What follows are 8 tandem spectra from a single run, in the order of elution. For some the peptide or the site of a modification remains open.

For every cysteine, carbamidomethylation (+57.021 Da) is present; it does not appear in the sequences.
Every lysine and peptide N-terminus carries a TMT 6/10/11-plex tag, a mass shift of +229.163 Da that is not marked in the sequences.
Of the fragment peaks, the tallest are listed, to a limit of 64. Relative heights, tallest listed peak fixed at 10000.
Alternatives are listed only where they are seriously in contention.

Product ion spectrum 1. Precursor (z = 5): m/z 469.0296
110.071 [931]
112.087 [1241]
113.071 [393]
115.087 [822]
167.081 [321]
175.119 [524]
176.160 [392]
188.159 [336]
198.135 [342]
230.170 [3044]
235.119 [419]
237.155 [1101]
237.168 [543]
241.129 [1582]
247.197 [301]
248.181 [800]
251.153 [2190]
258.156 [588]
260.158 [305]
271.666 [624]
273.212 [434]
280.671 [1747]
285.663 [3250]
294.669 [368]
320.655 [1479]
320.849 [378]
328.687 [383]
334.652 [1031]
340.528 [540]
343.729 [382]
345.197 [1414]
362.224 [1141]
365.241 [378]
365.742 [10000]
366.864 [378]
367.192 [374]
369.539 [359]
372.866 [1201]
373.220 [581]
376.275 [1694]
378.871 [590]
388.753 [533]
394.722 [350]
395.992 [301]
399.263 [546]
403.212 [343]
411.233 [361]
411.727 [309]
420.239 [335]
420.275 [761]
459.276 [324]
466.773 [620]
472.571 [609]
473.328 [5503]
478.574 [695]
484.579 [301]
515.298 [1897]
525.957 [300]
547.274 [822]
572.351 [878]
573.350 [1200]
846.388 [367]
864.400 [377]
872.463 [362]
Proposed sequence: DRS(+79.97)PHRSS(+79.97)PSDTRPK
Estimated probability: 0.75
Alternative assignments: DRS(+79.97)PHRS(+79.97)SPSDTRPK [0.15]; DRSPHRS(+79.97)S(+79.97)PSDTRPK [0.05]
Positional isomers that this scan does not fully resolve.
Measured neutral mass: 2340.112 Da
Fragment assignments, taking the likeliest candidate:
110.071 [931] "immonium H"
112.087 [1241] "immonium R-NH3"
113.071 [393] "unknown"
115.087 [822] "unknown"
167.081 [321] "unknown"
175.119 [524] "unknown"
176.160 [392] "unknown"
188.159 [336] "unknown"
198.135 [342] "unknown"
230.170 [3044] "whole tag"
235.119 [419] "int(PH)"
237.155 [1101] "unknown"
237.168 [543] "y2++"
241.129 [1582] "unknown"
247.197 [301] "unknown"
248.181 [800] "unknown"
251.153 [2190] "b2++"
258.156 [588] "int(TR)"
260.158 [305] "unknown"
271.666 [624] "unknown"
273.212 [434] "unknown"
280.671 [1747] "unknown"
285.663 [3250] "b3-H3PO4++"
294.669 [368] "unknown"
320.655 [1479] "unknown"
320.849 [378] "unknown"
328.687 [383] "unknown"
334.652 [1031] "b3++"
340.528 [540] "unknown"
343.729 [382] "unknown"
345.197 [1414] "b1"
362.224 [1141] "unknown"
365.241 [378] "unknown"
365.742 [10000] "y4++"
366.864 [378] "unknown"
367.192 [374] "unknown"
369.539 [359] "unknown"
372.866 [1201] "unknown"
373.220 [581] "unknown"
376.275 [1694] "y1"
378.871 [590] "unknown"
388.753 [533] "unknown"
394.722 [350] "unknown"
395.992 [301] "unknown"
399.263 [546] "unknown"
403.212 [343] "unknown"
411.233 [361] "unknown"
411.727 [309] "unknown"
420.239 [335] "unknown"
420.275 [761] "unknown"
459.276 [324] "unknown"
466.773 [620] "y6++"
472.571 [609] "unknown"
473.328 [5503] "y2"
478.574 [695] "unknown"
484.579 [301] "unknown"
515.298 [1897] "y7++"
525.957 [300] "unknown"
547.274 [822] "unknown"
572.351 [878] "unknown"
573.350 [1200] "unknown"
846.388 [367] "unknown"
864.400 [377] "unknown"
872.463 [362] "unknown"

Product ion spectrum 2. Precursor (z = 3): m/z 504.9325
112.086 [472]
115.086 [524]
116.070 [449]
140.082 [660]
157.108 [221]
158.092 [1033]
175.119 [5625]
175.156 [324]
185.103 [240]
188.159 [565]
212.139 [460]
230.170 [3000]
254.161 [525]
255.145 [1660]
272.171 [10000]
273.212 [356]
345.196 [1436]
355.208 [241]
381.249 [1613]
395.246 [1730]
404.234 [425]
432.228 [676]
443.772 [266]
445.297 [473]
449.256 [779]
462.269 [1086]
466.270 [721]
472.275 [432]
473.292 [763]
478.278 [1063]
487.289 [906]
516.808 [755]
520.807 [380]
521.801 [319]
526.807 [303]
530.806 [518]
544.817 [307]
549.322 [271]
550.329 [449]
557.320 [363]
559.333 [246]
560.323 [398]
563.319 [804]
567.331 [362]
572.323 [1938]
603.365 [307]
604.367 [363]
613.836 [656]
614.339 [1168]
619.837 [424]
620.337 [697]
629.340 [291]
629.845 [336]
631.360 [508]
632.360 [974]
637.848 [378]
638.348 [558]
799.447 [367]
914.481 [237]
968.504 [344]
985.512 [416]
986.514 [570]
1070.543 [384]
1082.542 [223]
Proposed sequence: DSKPSST(+79.97)PR
Estimated probability: 0.95
Measured neutral mass: 1511.776 Da
Fragment assignments:
112.086 [472] "immonium R-NH3"
115.086 [524] "unknown"
116.070 [449] "unknown"
140.082 [660] "unknown"
157.108 [221] "y1-H2O"
158.092 [1033] "y1-NH3"
175.119 [5625] "y1"
175.156 [324] "unknown"
185.103 [240] "unknown"
188.159 [565] "unknown"
212.139 [460] "unknown"
230.170 [3000] "whole tag"
254.161 [525] "y2-H2O"
255.145 [1660] "y2-NH3"
272.171 [10000] "y2"
273.212 [356] "unknown"
345.196 [1436] "b1"
355.208 [241] "y3-H3PO4"
381.249 [1613] "unknown"
395.246 [1730] "b3++"
404.234 [425] "a2"
432.228 [676] "b2"
443.772 [266] "b4++"
445.297 [473] "int(SK)"
449.256 [779] "unknown"
462.269 [1086] "unknown"
466.270 [721] "unknown"
472.275 [432] "prec-H3PO4+++"
473.292 [763] "unknown"
478.278 [1063] "unknown"
487.289 [906] "b5++"
516.808 [755] "unknown"
520.807 [380] "unknown"
521.801 [319] "b6-H2O++"
526.807 [303] "unknown"
530.806 [518] "b6++"
544.817 [307] "unknown"
549.322 [271] "unknown"
550.329 [449] "unknown"
557.320 [363] "unknown"
559.333 [246] "unknown"
560.323 [398] "unknown"
563.319 [804] "unknown"
567.331 [362] "unknown"
572.323 [1938] "b7-H3PO4++"
603.365 [307] "unknown"
604.367 [363] "unknown"
613.836 [656] "unknown"
614.339 [1168] "unknown"
619.837 [424] "unknown"
620.337 [697] "unknown"
629.340 [291] "unknown"
629.845 [336] "unknown"
631.360 [508] "unknown"
632.360 [974] "unknown"
637.848 [378] "unknown"
638.348 [558] "unknown"
799.447 [367] "unknown"
914.481 [237] "unknown"
968.504 [344] "unknown"
985.512 [416] "unknown"
986.514 [570] "unknown"
1070.543 [384] "unknown"
1082.542 [223] "unknown"

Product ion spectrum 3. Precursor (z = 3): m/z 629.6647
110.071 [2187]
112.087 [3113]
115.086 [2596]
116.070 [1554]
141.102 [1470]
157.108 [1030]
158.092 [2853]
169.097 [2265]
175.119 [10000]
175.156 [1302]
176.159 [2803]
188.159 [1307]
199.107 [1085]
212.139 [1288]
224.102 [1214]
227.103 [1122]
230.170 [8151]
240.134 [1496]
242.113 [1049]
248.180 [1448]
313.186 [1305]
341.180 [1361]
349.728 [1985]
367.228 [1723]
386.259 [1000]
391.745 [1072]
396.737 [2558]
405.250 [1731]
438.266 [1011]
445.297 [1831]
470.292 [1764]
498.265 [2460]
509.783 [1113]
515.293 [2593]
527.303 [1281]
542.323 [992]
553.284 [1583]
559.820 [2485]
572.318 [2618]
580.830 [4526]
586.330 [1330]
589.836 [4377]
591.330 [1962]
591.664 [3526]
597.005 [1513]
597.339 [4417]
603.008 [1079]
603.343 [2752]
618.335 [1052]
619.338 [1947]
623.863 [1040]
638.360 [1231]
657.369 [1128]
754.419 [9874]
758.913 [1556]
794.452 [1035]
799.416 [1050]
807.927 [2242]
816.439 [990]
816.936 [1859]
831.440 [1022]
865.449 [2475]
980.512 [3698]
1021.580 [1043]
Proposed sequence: TRPRS(+79.97)PEPAAPSGVR
Estimated probability: 0.90
Measured neutral mass: 1885.972 Da
Fragment assignments:
110.071 [2187] "unknown"
112.087 [3113] "immonium R-NH3"
115.086 [2596] "unknown"
116.070 [1554] "unknown"
141.102 [1470] "unknown"
157.108 [1030] "y1-H2O"
158.092 [2853] "y1-NH3"
169.097 [2265] "unknown"
175.119 [10000] "y1"
175.156 [1302] "unknown"
176.159 [2803] "unknown"
188.159 [1307] "unknown"
199.107 [1085] "unknown"
212.139 [1288] "unknown"
224.102 [1214] "int(PSG-H2O)"
227.103 [1122] "unknown"
230.170 [8151] "whole tag"
240.134 [1496] "int(PAA)"
242.113 [1049] "int(PSG)"
248.180 [1448] "unknown"
313.186 [1305] "unknown"
341.180 [1361] "int(PSGV)"
349.728 [1985] "unknown"
367.228 [1723] "unknown"
386.259 [1000] "unknown"
391.745 [1072] "unknown"
396.737 [2558] "unknown"
405.250 [1731] "b5-H3PO4++"
438.266 [1011] "unknown"
445.297 [1831] "unknown"
470.292 [1764] "b2-NH3"
498.265 [2460] "y5-NH3"
509.783 [1113] "unknown"
515.293 [2593] "y5"
527.303 [1281] "unknown"
542.323 [992] "unknown"
553.284 [1583] "unknown"
559.820 [2485] "unknown"
572.318 [2618] "unknown"
580.830 [4526] "unknown"
586.330 [1330] "y6"
589.836 [4377] "unknown"
591.330 [1962] "unknown"
591.664 [3526] "unknown"
597.005 [1513] "prec-H3PO4+++"
597.339 [4417] "unknown"
603.008 [1079] "unknown"
603.343 [2752] "unknown"
618.335 [1052] "unknown"
619.338 [1947] "unknown"
623.863 [1040] "unknown"
638.360 [1231] "unknown"
657.369 [1128] "y7"
754.419 [9874] "y8"
758.913 [1556] "unknown"
794.452 [1035] "unknown"
799.416 [1050] "unknown"
807.927 [2242] "unknown"
816.439 [990] "unknown"
816.936 [1859] "unknown"
831.440 [1022] "unknown"
865.449 [2475] "y9-H2O"
980.512 [3698] "y10"
1021.580 [1043] "unknown"

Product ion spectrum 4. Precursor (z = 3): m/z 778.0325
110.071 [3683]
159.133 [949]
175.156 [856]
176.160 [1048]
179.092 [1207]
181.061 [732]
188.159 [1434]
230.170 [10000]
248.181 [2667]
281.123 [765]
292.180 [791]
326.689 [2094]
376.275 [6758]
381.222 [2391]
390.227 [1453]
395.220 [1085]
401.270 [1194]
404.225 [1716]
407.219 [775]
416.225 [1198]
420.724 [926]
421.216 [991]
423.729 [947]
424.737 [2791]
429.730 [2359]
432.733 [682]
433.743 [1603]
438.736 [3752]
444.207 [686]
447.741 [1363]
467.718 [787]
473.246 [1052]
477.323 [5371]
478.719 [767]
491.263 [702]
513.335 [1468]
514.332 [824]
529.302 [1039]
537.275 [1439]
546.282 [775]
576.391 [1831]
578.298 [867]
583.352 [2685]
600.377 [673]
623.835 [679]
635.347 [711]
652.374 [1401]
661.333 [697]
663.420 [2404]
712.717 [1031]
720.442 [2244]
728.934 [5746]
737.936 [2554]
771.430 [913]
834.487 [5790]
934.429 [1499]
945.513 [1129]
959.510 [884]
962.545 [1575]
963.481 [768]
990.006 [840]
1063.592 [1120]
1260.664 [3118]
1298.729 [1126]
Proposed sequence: SSSST(+79.97)GSEVGGQSTGSNHK
Estimated probability: 0.50
Alternative assignments: SSSSTGS(+79.97)EVGGQSTGSNHK [0.35]; none of these [0.15]
Positional isomers that this scan does not fully resolve.
Measured neutral mass: 2331.076 Da
Fragment assignments, taking the likeliest candidate:
110.071 [3683] "immonium H"
159.133 [949] "unknown"
175.156 [856] "unknown"
176.160 [1048] "unknown"
179.092 [1207] "unknown"
181.061 [732] "unknown"
188.159 [1434] "unknown"
230.170 [10000] "whole tag"
248.181 [2667] "unknown"
281.123 [765] "unknown"
292.180 [791] "unknown"
326.689 [2094] "unknown"
376.275 [6758] "y1"
381.222 [2391] "unknown"
390.227 [1453] "unknown"
395.220 [1085] "unknown"
401.270 [1194] "unknown"
404.225 [1716] "unknown"
407.219 [775] "unknown"
416.225 [1198] "unknown"
420.724 [926] "unknown"
421.216 [991] "unknown"
423.729 [947] "unknown"
424.737 [2791] "unknown"
429.730 [2359] "unknown"
432.733 [682] "unknown"
433.743 [1603] "unknown"
438.736 [3752] "unknown"
444.207 [686] "unknown"
447.741 [1363] "unknown"
467.718 [787] "unknown"
473.246 [1052] "unknown"
477.323 [5371] "unknown"
478.719 [767] "unknown"
491.263 [702] "b3"
513.335 [1468] "y2"
514.332 [824] "unknown"
529.302 [1039] "unknown"
537.275 [1439] "unknown"
546.282 [775] "unknown"
576.391 [1831] "unknown"
578.298 [867] "b4"
583.352 [2685] "unknown"
600.377 [673] "unknown"
623.835 [679] "unknown"
635.347 [711] "unknown"
652.374 [1401] "unknown"
661.333 [697] "b5-H3PO4"
663.420 [2404] "unknown"
712.717 [1031] "unknown"
720.442 [2244] "unknown"
728.934 [5746] "unknown"
737.936 [2554] "unknown"
771.430 [913] "y5"
834.487 [5790] "unknown"
934.429 [1499] "b8-H3PO4"
945.513 [1129] "unknown"
959.510 [884] "y7"
962.545 [1575] "unknown"
963.481 [768] "unknown"
990.006 [840] "unknown"
1063.592 [1120] "unknown"
1260.664 [3118] "unknown"
1298.729 [1126] "unknown"

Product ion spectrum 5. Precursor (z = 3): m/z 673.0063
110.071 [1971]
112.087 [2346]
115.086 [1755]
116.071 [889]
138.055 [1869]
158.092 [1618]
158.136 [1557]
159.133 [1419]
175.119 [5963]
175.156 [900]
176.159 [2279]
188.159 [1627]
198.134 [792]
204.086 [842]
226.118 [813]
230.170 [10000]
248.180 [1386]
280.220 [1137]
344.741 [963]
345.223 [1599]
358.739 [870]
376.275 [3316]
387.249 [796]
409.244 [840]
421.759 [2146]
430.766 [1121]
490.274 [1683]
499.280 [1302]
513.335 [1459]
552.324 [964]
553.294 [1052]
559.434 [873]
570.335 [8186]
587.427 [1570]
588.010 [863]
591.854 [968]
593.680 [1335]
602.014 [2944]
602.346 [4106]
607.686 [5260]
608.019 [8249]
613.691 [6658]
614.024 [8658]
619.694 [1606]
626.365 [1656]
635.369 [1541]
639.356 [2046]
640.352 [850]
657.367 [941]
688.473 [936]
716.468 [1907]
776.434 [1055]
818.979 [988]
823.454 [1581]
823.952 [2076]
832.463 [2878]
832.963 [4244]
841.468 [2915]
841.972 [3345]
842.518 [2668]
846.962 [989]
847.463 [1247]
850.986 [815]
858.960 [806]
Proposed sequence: KEGS(+79.97)PSRS(+79.97)PQGLR
Estimated probability: 0.90
Measured neutral mass: 2015.997 Da
Fragment assignments:
110.071 [1971] "unknown"
112.087 [2346] "immonium R-NH3"
115.086 [1755] "unknown"
116.071 [889] "unknown"
138.055 [1869] "unknown"
158.092 [1618] "y1-NH3"
158.136 [1557] "unknown"
159.133 [1419] "unknown"
175.119 [5963] "y1"
175.156 [900] "unknown"
176.159 [2279] "unknown"
188.159 [1627] "unknown"
198.134 [792] "unknown"
204.086 [842] "unknown"
226.118 [813] "unknown"
230.170 [10000] "whole tag"
248.180 [1386] "unknown"
280.220 [1137] "unknown"
344.741 [963] "unknown"
345.223 [1599] "y3"
358.739 [870] "b2++"
376.275 [3316] "unknown"
387.249 [796] "b3++"
409.244 [840] "unknown"
421.759 [2146] "b4-H3PO4++"
430.766 [1121] "unknown"
490.274 [1683] "y9-H3PO4++"
499.280 [1302] "unknown"
513.335 [1459] "unknown"
552.324 [964] "unknown"
553.294 [1052] "unknown"
559.434 [873] "a1"
570.335 [8186] "y5"
587.427 [1570] "b1"
588.010 [863] "unknown"
591.854 [968] "b7-H3PO4++"
593.680 [1335] "unknown"
602.014 [2944] "unknown"
602.346 [4106] "unknown"
607.686 [5260] "unknown"
608.019 [8249] "unknown"
613.691 [6658] "unknown"
614.024 [8658] "unknown"
619.694 [1606] "unknown"
626.365 [1656] "unknown"
635.369 [1541] "unknown"
639.356 [2046] "y6-H3PO4"
640.352 [850] "prec-H3PO4+++"
657.367 [941] "unknown"
688.473 [936] "a2"
716.468 [1907] "b2"
776.434 [1055] "unknown"
818.979 [988] "unknown"
823.454 [1581] "unknown"
823.952 [2076] "unknown"
832.463 [2878] "unknown"
832.963 [4244] "unknown"
841.468 [2915] "unknown"
841.972 [3345] "unknown"
842.518 [2668] "b4-H3PO4"
846.962 [989] "unknown"
847.463 [1247] "unknown"
850.986 [815] "unknown"
858.960 [806] "unknown"

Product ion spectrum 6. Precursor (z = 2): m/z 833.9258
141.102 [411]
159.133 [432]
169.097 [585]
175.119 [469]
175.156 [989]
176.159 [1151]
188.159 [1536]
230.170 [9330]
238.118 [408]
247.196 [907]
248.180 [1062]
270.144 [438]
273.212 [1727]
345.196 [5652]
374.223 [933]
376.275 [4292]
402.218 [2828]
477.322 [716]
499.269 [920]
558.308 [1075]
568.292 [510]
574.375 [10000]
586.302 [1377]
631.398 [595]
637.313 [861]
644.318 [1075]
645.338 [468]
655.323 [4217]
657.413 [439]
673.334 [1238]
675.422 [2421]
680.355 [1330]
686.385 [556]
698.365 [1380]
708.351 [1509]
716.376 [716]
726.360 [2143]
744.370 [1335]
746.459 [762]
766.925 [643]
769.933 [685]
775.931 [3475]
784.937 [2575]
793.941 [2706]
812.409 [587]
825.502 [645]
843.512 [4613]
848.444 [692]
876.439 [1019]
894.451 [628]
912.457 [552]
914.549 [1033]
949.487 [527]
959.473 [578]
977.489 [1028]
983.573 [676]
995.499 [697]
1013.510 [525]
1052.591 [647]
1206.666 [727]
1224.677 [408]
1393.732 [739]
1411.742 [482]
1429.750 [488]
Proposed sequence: DGPSS(+79.97)APATPTK
Estimated probability: 0.95
Measured neutral mass: 1665.837 Da
Fragment assignments:
141.102 [411] "int(AP-CO)"
159.133 [432] "unknown"
169.097 [585] "int(AP)"
175.119 [469] "unknown"
175.156 [989] "unknown"
176.159 [1151] "unknown"
188.159 [1536] "unknown"
230.170 [9330] "whole tag"
238.118 [408] "unknown"
247.196 [907] "unknown"
248.180 [1062] "unknown"
270.144 [438] "int(PAT)"
273.212 [1727] "unknown"
345.196 [5652] "b1"
374.223 [933] "a2"
376.275 [4292] "y1"
402.218 [2828] "b2"
477.322 [716] "y2"
499.269 [920] "b3"
558.308 [1075] "a4"
568.292 [510] "b4-H2O"
574.375 [10000] "y3"
586.302 [1377] "b4"
631.398 [595] "unknown"
637.313 [861] "unknown"
644.318 [1075] "unknown"
645.338 [468] "unknown"
655.323 [4217] "b5-H3PO4"
657.413 [439] "y4-H2O"
673.334 [1238] "unknown"
675.422 [2421] "y4"
680.355 [1330] "unknown"
686.385 [556] "unknown"
698.365 [1380] "unknown"
708.351 [1509] "unknown"
716.376 [716] "unknown"
726.360 [2143] "b6-H3PO4"
744.370 [1335] "unknown"
746.459 [762] "y5"
766.925 [643] "unknown"
769.933 [685] "unknown"
775.931 [3475] "unknown"
784.937 [2575] "prec-H3PO4++"
793.941 [2706] "unknown"
812.409 [587] "unknown"
825.502 [645] "y6-H2O"
843.512 [4613] "y6"
848.444 [692] "unknown"
876.439 [1019] "unknown"
894.451 [628] "b8-H3PO4"
912.457 [552] "unknown"
914.549 [1033] "y7"
949.487 [527] "unknown"
959.473 [578] "unknown"
977.489 [1028] "unknown"
983.573 [676] "y8-H3PO4"
995.499 [697] "b9-H3PO4"
1013.510 [525] "unknown"
1052.591 [647] "unknown"
1206.666 [727] "unknown"
1224.677 [408] "y11-H3PO4"
1393.732 [739] "unknown"
1411.742 [482] "unknown"
1429.750 [488] "unknown"

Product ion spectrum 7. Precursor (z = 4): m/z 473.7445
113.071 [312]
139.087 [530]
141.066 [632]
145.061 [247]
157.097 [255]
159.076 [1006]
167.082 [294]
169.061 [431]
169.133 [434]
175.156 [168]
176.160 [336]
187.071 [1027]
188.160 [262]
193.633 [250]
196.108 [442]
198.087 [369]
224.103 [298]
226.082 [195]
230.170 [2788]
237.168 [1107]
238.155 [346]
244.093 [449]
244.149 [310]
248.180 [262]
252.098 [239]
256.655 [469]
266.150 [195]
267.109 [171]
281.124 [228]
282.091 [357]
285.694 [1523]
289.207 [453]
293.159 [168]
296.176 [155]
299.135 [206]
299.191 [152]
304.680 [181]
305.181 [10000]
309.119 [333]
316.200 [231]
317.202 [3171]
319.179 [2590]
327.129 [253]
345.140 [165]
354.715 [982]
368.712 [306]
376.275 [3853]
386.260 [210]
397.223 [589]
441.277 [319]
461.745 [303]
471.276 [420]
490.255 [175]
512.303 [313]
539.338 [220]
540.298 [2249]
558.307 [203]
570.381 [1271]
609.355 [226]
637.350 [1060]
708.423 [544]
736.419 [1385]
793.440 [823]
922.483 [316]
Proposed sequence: SPGS(+79.97)PVGEGTGSPPK
Estimated probability: 0.99
Measured neutral mass: 1890.949 Da
Fragment assignments:
113.071 [312] "unknown"
139.087 [530] "unknown"
141.066 [632] "unknown"
145.061 [247] "unknown"
157.097 [255] "unknown"
159.076 [1006] "unknown"
167.082 [294] "unknown"
169.061 [431] "unknown"
169.133 [434] "unknown"
175.156 [168] "unknown"
176.160 [336] "unknown"
187.071 [1027] "unknown"
188.160 [262] "unknown"
193.633 [250] "unknown"
196.108 [442] "unknown"
198.087 [369] "unknown"
224.103 [298] "unknown"
226.082 [195] "int(GEG-H2O)"
230.170 [2788] "whole tag"
237.168 [1107] "y2++"
238.155 [346] "unknown"
244.093 [449] "int(GEG)"
244.149 [310] "unknown"
248.180 [262] "unknown"
252.098 [239] "unknown"
256.655 [469] "unknown"
266.150 [195] "unknown"
267.109 [171] "unknown"
281.124 [228] "unknown"
282.091 [357] "unknown"
285.694 [1523] "y3++"
289.207 [453] "a1"
293.159 [168] "unknown"
296.176 [155] "unknown"
299.135 [206] "unknown"
299.191 [152] "unknown"
304.680 [181] "unknown"
305.181 [10000] "unknown"
309.119 [333] "unknown"
316.200 [231] "unknown"
317.202 [3171] "b1"
319.179 [2590] "unknown"
327.129 [253] "unknown"
345.140 [165] "int(GEGT)"
354.715 [982] "unknown"
368.712 [306] "unknown"
376.275 [3853] "y1"
386.260 [210] "a2"
397.223 [589] "unknown"
441.277 [319] "unknown"
461.745 [303] "unknown"
471.276 [420] "b3"
490.255 [175] "unknown"
512.303 [313] "unknown"
539.338 [220] "unknown"
540.298 [2249] "b4-H3PO4"
558.307 [203] "unknown"
570.381 [1271] "y3"
609.355 [226] "unknown"
637.350 [1060] "b5-H3PO4"
708.423 [544] "unknown"
736.419 [1385] "b6-H3PO4"
793.440 [823] "b7-H3PO4"
922.483 [316] "b8-H3PO4"

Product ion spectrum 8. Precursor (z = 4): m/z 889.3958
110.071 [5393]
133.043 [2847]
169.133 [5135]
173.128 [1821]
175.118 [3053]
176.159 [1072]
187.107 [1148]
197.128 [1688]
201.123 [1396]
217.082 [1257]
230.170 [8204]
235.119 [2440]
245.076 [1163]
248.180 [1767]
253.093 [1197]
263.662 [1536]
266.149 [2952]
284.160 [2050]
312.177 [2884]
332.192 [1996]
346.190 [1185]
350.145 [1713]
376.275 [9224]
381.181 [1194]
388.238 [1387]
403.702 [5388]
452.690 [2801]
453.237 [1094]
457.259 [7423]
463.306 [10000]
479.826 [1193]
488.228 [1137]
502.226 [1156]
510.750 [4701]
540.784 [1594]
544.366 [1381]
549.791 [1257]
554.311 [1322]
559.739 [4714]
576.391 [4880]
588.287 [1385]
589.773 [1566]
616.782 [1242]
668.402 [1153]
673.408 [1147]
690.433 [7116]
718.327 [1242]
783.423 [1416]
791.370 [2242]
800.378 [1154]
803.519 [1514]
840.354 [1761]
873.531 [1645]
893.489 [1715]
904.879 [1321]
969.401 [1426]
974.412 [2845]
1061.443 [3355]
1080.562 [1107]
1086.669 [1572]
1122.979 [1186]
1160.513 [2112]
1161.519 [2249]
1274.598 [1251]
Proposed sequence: NVRS(+79.97)DIS(+79.97)DQEEDEESEGCPVSINLSK
Estimated probability: 0.99
Measured neutral mass: 3553.554 Da
Fragment assignments:
110.071 [5393] "unknown"
133.043 [2847] "immonium C(cam)"
169.133 [5135] "unknown"
173.128 [1821] "unknown"
175.118 [3053] "unknown"
176.159 [1072] "unknown"
187.107 [1148] "unknown"
197.128 [1688] "unknown"
201.123 [1396] "unknown"
217.082 [1257] "unknown"
230.170 [8204] "whole tag"
235.119 [2440] "unknown"
245.076 [1163] "unknown"
248.180 [1767] "unknown"
253.093 [1197] "unknown"
263.662 [1536] "unknown"
266.149 [2952] "int(PVS-H2O)"
284.160 [2050] "int(PVS)"
312.177 [2884] "unknown"
332.192 [1996] "unknown"
346.190 [1185] "unknown"
350.145 [1713] "unknown"
376.275 [9224] "y1"
381.181 [1194] "unknown"
388.238 [1387] "unknown"
403.702 [5388] "unknown"
452.690 [2801] "unknown"
453.237 [1094] "unknown"
457.259 [7423] "unknown"
463.306 [10000] "y2"
479.826 [1193] "unknown"
488.228 [1137] "unknown"
502.226 [1156] "unknown"
510.750 [4701] "unknown"
540.784 [1594] "unknown"
544.366 [1381] "unknown"
549.791 [1257] "unknown"
554.311 [1322] "unknown"
559.739 [4714] "unknown"
576.391 [4880] "y3"
588.287 [1385] "unknown"
589.773 [1566] "b8-H3PO4++"
616.782 [1242] "unknown"
668.402 [1153] "b4-H3PO4"
673.408 [1147] "y4-NH3"
690.433 [7116] "y4"
718.327 [1242] "b10-H3PO4++"
783.423 [1416] "b5-H3PO4"
791.370 [2242] "unknown"
800.378 [1154] "unknown"
803.519 [1514] "y5"
840.354 [1761] "b12-H3PO4++"
873.531 [1645] "unknown"
893.489 [1715] "unknown"
904.879 [1321] "b13-H3PO4++"
969.401 [1426] "b14-H3PO4++"
974.412 [2845] "unknown"
1061.443 [3355] "unknown"
1080.562 [1107] "unknown"
1086.669 [1572] "y8"
1122.979 [1186] "unknown"
1160.513 [2112] "unknown"
1161.519 [2249] "unknown"
1274.598 [1251] "unknown"

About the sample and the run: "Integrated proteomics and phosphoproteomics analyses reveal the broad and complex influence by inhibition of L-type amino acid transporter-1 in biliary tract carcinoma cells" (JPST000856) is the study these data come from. The biological material was derived from Homo sapiens. The sample: strain: KKU-213; material: biliary tract cancer cells; extract: IMAC phosphopeptide enrichment. Peptides were generated by digestion with trypsin. Spectra were acquired on Q Exactive.